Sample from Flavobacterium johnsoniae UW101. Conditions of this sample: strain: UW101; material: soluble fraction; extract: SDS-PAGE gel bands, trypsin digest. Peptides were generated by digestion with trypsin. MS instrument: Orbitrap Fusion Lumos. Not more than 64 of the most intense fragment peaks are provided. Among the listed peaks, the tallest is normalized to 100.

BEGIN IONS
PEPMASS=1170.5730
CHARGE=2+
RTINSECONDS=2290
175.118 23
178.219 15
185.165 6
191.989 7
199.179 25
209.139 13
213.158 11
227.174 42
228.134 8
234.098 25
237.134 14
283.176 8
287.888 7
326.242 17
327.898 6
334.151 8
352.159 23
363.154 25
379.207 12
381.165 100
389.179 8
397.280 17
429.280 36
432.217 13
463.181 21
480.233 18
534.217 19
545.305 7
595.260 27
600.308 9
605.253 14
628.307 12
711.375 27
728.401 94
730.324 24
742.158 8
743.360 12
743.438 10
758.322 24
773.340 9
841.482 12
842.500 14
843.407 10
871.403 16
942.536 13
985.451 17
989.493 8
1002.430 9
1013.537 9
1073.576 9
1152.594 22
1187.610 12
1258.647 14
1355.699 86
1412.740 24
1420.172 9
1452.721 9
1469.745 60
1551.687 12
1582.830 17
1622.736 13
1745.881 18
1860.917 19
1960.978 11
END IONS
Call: GWHVDYINPANMTIPQTNLR (very strong, 99%)
Mods: none
Intensity explained: 60%
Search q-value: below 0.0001
From protein: Outermembrane protein (Fjoh_3514, A5FE38)
Location: 74-93
Protein's organism: Flavobacterium johnsoniae
Observed mass: 2339.131 Da
Order not shown by the fragments: G1-H3, P15-L19
What each peak is:
175.118	y1
728.401	y6
841.482	y7
942.536	y8
1073.576	y9
1187.610	y10
1258.647	y11
1355.699	y12
1469.745	y13
1582.830	y14
1745.881	y15
1860.917	y16
381.165	b3
480.233	b4
595.260	b5
758.322	b6
871.403	b7
985.451	b8
711.375	y6-NH3
1452.721	y13-NH3
363.154	b3-H2O
730.324	a6
843.407	a7
209.139	int HV-CO
228.134	int IN
237.134	int HV
352.159	int HVD
628.307	int PANMTI